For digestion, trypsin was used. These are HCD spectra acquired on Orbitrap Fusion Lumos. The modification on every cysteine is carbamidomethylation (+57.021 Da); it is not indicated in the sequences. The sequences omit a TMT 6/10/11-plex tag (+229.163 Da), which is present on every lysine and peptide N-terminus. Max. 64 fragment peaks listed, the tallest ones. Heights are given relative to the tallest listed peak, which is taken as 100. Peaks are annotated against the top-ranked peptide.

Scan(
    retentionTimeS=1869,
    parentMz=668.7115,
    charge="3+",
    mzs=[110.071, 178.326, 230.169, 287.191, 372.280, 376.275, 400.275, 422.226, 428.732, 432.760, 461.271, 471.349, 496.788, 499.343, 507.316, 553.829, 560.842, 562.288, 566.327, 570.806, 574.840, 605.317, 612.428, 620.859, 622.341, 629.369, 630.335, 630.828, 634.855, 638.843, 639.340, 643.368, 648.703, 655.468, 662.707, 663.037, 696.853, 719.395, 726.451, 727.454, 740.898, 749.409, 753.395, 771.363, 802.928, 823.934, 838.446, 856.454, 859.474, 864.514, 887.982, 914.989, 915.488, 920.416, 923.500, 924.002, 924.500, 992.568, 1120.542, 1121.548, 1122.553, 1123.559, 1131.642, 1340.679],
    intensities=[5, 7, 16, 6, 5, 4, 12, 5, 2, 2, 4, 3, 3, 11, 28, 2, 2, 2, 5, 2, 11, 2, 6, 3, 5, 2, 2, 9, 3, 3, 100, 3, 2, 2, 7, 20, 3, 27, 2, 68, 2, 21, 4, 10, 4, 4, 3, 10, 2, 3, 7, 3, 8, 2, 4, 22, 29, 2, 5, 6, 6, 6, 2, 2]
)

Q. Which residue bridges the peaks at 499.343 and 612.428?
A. A residue mass of 113.084, that of leucine or isoleucine (L/I), matches the observed gap of 113.085.

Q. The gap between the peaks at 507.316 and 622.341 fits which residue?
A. The peaks are 115.025 apart, matching aspartate (D) with residue mass 115.027.

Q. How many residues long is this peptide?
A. Residues: 14.

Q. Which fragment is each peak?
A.
110.07	Imm-H
230.17	whole tag
287.19	b1
372.28	a2
376.28	y1
400.28	b2
422.23	int HGAR
428.73	y5++
432.76	b6++
461.27	b7++
471.35	a3
496.79	b8++
499.34	b3
507.32	y2
566.33	b9-NH3++
570.81	y8++
574.84	b9++
605.32	y3-NH3
612.43	b4
622.34	y3
630.34	y9-H2O++
630.83	y9-NH3++
634.86	b10-NH3++
639.34	y9++
643.37	b10++
662.71	p-H2O+++
663.04	p-NH3+++
696.85	y10++
719.40	y4
727.45	b5
740.90	b12-NH3++
749.41	b12++
753.40	y11++
802.93	y12++
838.45	y5-H2O
856.45	y5
859.47	y13++
864.51	b6
992.57	b8
1131.64	b9-NH3

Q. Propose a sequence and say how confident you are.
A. GLVLDHGARHPDMK - almost certain